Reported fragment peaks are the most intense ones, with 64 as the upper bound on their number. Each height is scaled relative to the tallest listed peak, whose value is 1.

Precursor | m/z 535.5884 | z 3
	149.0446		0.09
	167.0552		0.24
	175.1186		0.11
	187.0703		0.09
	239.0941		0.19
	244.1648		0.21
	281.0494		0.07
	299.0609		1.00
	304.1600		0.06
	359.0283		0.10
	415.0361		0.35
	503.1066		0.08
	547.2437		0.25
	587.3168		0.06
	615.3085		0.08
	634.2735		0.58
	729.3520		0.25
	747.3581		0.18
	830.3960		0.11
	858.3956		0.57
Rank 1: RVTEEGGELSNEER
Certainty: very high, 99%
Chemical formula: C63H105N21O28
Calculated monoisotopic mass: 1603.7438 Da
Mass error: -0.3 ppm
Explained intensity: 50%
Bond coverage: 7 of 13
Observed mass: 1603.743 Da
Matched peaks:
| m/z | ion |
|---|---|
| 175.1186 | y1 |
| 187.0703 | internal EG |
| 304.1600 | y2 |
| 547.2437 | y4 |
| 587.3168 | a5 |
| 615.3085 | b5 |
| 634.2735 | y5 |
| 729.3520 | b7 |
| 747.3581 | y6 |
| 830.3960 | a8 |
| 858.3956 | b8 |

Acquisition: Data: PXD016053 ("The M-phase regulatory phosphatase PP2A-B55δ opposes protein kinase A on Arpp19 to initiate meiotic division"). Sampled organism(s): Xenopus laevis. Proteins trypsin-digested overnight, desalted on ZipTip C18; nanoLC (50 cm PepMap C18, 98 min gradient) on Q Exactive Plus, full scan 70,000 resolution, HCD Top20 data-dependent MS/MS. The proteins underwent trypsin digestion. The instrument was Q Exactive Plus.